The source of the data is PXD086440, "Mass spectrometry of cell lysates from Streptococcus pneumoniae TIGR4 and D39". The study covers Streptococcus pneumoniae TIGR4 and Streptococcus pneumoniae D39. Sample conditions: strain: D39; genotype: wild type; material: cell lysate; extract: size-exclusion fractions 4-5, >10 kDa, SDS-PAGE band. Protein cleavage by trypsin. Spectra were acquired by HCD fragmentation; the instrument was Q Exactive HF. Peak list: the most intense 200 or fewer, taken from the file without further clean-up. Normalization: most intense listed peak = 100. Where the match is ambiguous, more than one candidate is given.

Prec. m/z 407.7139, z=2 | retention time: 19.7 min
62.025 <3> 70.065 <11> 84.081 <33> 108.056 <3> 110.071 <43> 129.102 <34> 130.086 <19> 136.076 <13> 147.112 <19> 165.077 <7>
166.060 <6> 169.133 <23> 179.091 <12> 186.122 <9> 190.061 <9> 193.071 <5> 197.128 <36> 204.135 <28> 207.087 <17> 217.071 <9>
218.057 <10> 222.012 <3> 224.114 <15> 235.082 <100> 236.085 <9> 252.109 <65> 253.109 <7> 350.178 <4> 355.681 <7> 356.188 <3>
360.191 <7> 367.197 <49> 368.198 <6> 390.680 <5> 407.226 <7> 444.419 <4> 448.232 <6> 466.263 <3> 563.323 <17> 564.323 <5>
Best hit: NHPVYGK
Posterior probability: 99%
Mods: none
Mass error: -0.1 ppm
Cleavages seen: 5 of 6
Neutral mass: 813.413 Da
Residues whose order the peaks leave open: N1-H2
Ions assigned: 70.065 Imm-P, 84.081 Imm-K-NH3, 110.071 Imm-H, 129.102 y1-H2O, 130.086 y1-NH3, 136.076 Imm-Y, 147.112 y1, 169.133 int PV-CO, 186.122 y2-H2O, 197.128 int PV, 204.135 y2, 224.114 a2, 235.082 b2-NH3, 236.085 b2-NH3 isotope, 252.109 b2, 253.109 b2 isotope, 360.191 int PVY, 367.197 y3, 368.198 y3 isotope, 448.232 b4, 466.263 y4, 563.323 y5, 564.323 y5 isotope